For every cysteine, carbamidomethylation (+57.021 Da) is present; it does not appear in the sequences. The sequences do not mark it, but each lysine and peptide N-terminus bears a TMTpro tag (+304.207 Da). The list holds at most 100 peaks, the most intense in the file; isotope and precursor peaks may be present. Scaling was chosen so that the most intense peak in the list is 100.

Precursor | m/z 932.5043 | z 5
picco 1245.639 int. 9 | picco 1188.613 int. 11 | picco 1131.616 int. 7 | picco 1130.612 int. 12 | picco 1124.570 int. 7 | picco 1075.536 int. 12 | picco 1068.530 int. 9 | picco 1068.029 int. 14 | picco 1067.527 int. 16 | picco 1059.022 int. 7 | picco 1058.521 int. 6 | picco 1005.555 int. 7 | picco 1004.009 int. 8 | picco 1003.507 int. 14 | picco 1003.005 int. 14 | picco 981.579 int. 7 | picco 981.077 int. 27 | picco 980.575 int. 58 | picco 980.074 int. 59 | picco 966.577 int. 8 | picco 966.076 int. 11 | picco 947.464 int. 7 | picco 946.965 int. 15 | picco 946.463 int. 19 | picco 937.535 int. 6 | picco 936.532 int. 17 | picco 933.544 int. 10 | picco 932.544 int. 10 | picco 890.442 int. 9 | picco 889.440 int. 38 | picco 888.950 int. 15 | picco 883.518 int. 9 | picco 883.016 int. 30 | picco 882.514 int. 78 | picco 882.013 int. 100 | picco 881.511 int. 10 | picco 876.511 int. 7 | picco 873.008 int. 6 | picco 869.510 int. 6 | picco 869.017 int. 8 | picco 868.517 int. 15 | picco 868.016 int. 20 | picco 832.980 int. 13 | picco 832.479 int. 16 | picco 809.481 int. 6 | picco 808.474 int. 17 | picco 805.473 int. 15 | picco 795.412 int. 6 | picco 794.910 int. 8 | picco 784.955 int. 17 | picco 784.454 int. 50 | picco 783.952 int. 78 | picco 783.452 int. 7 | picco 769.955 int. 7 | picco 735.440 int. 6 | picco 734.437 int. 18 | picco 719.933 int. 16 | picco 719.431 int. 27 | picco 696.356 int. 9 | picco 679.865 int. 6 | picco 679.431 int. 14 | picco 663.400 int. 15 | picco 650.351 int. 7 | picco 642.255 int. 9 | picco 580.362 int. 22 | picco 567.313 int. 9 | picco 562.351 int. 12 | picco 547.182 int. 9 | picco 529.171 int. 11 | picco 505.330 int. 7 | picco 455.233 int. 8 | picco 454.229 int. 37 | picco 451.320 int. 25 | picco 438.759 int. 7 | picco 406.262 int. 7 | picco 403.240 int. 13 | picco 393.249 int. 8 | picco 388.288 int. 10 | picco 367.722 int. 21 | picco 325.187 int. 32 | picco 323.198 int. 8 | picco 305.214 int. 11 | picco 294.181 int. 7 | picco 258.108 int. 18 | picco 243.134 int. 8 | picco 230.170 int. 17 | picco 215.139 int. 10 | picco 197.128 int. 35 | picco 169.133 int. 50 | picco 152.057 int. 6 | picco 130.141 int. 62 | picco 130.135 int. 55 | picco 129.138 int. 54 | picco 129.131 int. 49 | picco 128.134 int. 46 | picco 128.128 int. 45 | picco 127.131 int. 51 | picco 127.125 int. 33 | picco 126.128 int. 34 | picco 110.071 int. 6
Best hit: TVSAAAAEKEPVPVPVQEIEIDSTTELDGHQEVEK (almost certain)
Monoisotopic mass: 4657.4796 Da
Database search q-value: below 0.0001
Source protein: NudC domain-containing protein 3 (NUDCD3, Q8IVD9)
Neutral mass: 4657.485 Da
Order not shown by the fragments: S3-A4, P13-V14, P15-I19, S23-T24, T25-E26, G29-H30
Marked peaks: [(110.071, "imm. H"), (126.128, "reporter ion"), (127.125, "reporter ion"), (127.131, "reporter ion"), (128.128, "reporter ion"), (128.134, "reporter ion"), (129.131, "reporter ion"), (129.138, "reporter ion"), (130.135, "reporter ion"), (130.141, "reporter ion"), (169.133, "int. PV-CO"), (197.128, "int. PV"), (215.139, "int. EI-CO"), (243.134, "int. EI"), (258.108, "int. QE"), (294.181, "int. PVP"), (305.214, "tag ion"), (325.187, "int. PVQ"), (393.249, "int. PVPV"), (406.262, "b1"), (451.320, "y1"), (454.229, "int. PVQE"), (455.233, "int. PVQE iso1"), (505.330, "b2"), (562.351, "y2-H2O"), (567.313, "int. PVQEI"), (580.362, "y2"), (650.351, "int. PVPVQE"), (663.400, "b4"), (679.431, "y3"), (679.865, "y9²⁺"), (696.356, "int. PVQEIE"), (719.431, "b9²⁺"), (719.933, "b9²⁺ iso1"), (734.437, "b5"), (735.440, "b5 iso1"), (783.952, "b10²⁺"), (784.454, "b10²⁺ iso1"), (784.955, "b10²⁺ iso2"), (794.910, "y11²⁺"), (795.412, "y11²⁺ iso1"), (805.473, "b6"), (808.474, "y4"), (809.481, "y4 iso1"), (832.479, "b11²⁺"), (832.980, "b11²⁺ iso1"), (873.008, "b12-H2O²⁺"), (876.511, "b7"), (882.013, "b12²⁺"), (882.514, "b12²⁺ iso1"), (883.016, "b12²⁺ iso2"), (883.518, "b12²⁺ iso3"), (888.950, "y13²⁺"), (936.532, "y5"), (937.535, "y5 iso1"), (946.463, "y14²⁺"), (946.965, "y14²⁺ iso1"), (947.464, "y14²⁺ iso2"), (980.074, "b14²⁺"), (980.575, "b14²⁺ iso1"), (981.077, "b14²⁺ iso2"), (981.579, "b14²⁺ iso3"), (1003.005, "y15²⁺"), (1003.507, "y15²⁺ iso1"), (1004.009, "y15²⁺ iso2"), (1005.555, "b8"), (1058.521, "y16-H2O²⁺"), (1059.022, "y16-H2O²⁺ iso1"), (1067.527, "y16²⁺"), (1068.029, "y16²⁺ iso1"), (1068.530, "y16²⁺ iso2"), (1130.612, "y7"), (1131.616, "y7 iso1"), (1245.639, "y8")]

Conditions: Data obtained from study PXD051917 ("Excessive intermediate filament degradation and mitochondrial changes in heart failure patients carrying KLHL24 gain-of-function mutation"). Derived from Homo sapiens. For digestion, trypsin was used. For these measurements the instrument was Orbitrap Exploris 480 and fragmentation was done by HCD.